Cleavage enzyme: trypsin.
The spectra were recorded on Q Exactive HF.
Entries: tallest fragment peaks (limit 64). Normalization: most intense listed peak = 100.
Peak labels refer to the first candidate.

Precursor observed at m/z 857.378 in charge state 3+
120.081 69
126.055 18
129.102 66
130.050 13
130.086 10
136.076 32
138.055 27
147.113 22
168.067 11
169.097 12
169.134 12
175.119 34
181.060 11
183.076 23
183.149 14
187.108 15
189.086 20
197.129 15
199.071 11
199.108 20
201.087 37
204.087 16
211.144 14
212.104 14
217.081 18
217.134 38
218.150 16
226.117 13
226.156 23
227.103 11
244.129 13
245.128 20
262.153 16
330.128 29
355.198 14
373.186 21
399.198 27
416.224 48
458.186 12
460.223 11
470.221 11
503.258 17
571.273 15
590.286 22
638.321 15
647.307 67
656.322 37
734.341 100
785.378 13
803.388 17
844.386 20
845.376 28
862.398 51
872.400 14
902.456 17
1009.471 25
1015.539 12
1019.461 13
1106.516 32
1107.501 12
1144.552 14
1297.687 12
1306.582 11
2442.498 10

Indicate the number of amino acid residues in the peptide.
Number of residues: 24.

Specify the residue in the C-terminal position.
R, arginine.

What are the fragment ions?
120.081 -> imm. F | 169.097 -> int SV-H2O | 175.119 -> y(1) | 187.108 -> int SV | 189.086 -> a(2) | 199.071 -> b(2)-H2O | 199.108 -> int EP-CO | 212.104 -> int NP | 217.081 -> b(2) | 226.156 -> int PK | 227.103 -> int EP | 245.128 -> y(2)-NH3 | 262.153 -> y(2) | 355.198 -> int EPK | 373.186 -> int PFQ | 399.198 -> y(4)-NH3 | 416.224 -> y(4) | 470.221 -> int PKED | 503.258 -> y(5) | 571.273 -> b(5) | 590.286 -> y(6) | 647.307 -> y(7) | 656.322 -> int PKEDSV | 734.341 -> y(8) | 844.386 -> y(9)-H2O | 845.376 -> y(9)-NH3 | 862.398 -> y(9) | 872.400 -> b(8) | 1009.471 -> y(10) | 1019.461 -> b(9) | 1106.516 -> y(11)

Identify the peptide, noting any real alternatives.
SEPKEDSVFTDDNPFQSGSSPGSR, probability 0.99

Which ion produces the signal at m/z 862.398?
Peak at m/z 862.398, assigned y(9): the last 9 residues (QSGSSPGSR), charge 1+.

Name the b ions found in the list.
b2, b5, b8 and b9.

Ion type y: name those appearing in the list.
y1, y2, y4, y5, y6, y7, y8, y9, y10 and y11.